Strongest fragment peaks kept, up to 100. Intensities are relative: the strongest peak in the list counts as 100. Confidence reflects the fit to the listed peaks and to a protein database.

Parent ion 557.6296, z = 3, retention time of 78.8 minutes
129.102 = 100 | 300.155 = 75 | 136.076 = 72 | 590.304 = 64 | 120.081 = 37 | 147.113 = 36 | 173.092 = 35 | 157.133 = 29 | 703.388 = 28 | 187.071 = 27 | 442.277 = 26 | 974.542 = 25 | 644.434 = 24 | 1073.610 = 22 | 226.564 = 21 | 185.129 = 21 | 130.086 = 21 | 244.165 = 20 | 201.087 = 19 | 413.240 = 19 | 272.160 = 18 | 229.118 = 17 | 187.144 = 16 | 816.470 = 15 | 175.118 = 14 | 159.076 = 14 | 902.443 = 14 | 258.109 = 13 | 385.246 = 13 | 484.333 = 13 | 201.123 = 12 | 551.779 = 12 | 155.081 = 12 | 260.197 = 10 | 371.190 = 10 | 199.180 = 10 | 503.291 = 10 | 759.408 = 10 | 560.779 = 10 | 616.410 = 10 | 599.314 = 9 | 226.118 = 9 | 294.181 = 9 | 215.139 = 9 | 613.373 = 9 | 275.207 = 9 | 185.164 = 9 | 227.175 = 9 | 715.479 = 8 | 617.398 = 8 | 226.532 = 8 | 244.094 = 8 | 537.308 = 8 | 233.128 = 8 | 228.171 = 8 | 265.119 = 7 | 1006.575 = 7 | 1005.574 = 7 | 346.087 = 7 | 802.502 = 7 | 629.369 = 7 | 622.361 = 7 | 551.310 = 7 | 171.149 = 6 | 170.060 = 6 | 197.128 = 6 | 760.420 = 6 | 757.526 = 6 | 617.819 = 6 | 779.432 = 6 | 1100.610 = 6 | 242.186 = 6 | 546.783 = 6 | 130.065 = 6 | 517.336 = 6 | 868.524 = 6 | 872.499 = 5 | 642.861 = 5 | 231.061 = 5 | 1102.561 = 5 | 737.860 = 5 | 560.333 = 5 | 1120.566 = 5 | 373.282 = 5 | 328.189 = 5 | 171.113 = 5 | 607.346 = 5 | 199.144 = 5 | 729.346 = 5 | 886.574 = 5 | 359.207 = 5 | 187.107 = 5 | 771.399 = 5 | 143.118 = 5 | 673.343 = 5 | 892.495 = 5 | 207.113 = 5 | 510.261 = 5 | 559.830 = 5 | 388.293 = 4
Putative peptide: AEGEALDLLHASAVFK [0.99]
Calculated monoisotopic mass: 1669.8675 Da; Precursor error: -0.3 ppm; Matched intensity: 26%; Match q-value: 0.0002; Protein's organism: Fervidobacterium pennivorans; Precursor neutral mass: 1669.867 Da; Residues whose order the peaks leave open: A1-E2, D7-L8, S12-A13
Interpreted peaks:
m/z 147.113: y1 +K
m/z 294.181: y2 +F
m/z 197.128: y3^2+ +V
m/z 551.310: y5 +SA
m/z 622.361: y6 +A
m/z 759.408: y7 +H
m/z 872.499: y8 +L
m/z 1100.610: y10 +DL
m/z 607.346: y11^2+ +L
m/z 642.861: y12^2+ +A
m/z 201.087: b2 +AE
m/z 258.109: b3 +G
m/z 1120.566: b11
m/z 560.779: b11^2+
m/z 129.102: y1-H2O
m/z 130.086: y1-NH3
m/z 1102.561: b11-H2O
m/z 551.779: b11-H2O^2+
m/z 173.092: a2
m/z 120.081: imm. F

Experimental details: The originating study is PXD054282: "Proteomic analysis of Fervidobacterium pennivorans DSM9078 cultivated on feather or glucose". Taxon: Fervidobacterium pennivorans DSM 9078. Sample details: strain: DSM 9078; genome: CP003260. Proteolysis: trypsin. The instrument used was Orbitrap Exploris 480.